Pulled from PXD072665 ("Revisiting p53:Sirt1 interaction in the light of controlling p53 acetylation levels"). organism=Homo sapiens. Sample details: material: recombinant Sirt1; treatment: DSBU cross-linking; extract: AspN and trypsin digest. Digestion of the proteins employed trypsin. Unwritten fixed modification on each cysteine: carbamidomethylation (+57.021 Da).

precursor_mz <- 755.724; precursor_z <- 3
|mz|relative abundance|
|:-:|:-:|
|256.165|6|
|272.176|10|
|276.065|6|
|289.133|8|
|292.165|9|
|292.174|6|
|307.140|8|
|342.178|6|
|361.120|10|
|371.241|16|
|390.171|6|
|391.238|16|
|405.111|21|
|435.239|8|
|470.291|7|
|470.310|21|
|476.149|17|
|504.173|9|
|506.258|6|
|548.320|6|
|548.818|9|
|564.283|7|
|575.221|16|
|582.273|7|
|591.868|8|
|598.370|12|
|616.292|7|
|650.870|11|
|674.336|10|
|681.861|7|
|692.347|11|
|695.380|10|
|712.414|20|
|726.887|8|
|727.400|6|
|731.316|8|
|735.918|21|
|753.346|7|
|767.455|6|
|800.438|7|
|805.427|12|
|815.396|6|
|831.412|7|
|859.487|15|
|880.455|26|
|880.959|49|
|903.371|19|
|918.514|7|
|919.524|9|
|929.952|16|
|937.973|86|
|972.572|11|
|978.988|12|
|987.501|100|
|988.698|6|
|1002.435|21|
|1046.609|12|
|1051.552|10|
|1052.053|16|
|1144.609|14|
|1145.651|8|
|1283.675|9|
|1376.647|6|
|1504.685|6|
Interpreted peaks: 272.176: y_2 +PR, 371.241: y_3 +V, 470.310: y_4 +V, 598.370: y_5 +Q, 712.414: y_6 +N, 859.487: y_7 +F, 972.572: y_8 +I, 1144.609: y_10 +GD, 650.870: y_11(2+) +R, 735.918: y_13(2+) +AV, 800.438: y_14(2+) +E, 880.455: y_15(2+) +C, 937.973: y_16(2+) +D, 987.501: y_17(2+) +V, 1051.552: y_18(2+) +K, 292.165: b_2 +YK, 391.238: b_3 +V, 506.258: b_4 +D, 695.380: y_6-NH3, 1283.675: y_11-NH3, 727.400: y_13-NH3(2+), 978.988: y_17-NH3(2+), 276.065: DC internal, 342.178: NQV internal, 361.120: CEA internal, 405.111: DCE internal, 476.149: DCEA internal, 880.959: y_15(2+) 13C, 1052.053: y_18(2+) 13C
Best hit: YKVDCEAVRGDIFNQVVPR, probability 99%
Mods: only the fixed ones | Calculated mass: 2264.1372 Da | Bond coverage: 15 of 18 | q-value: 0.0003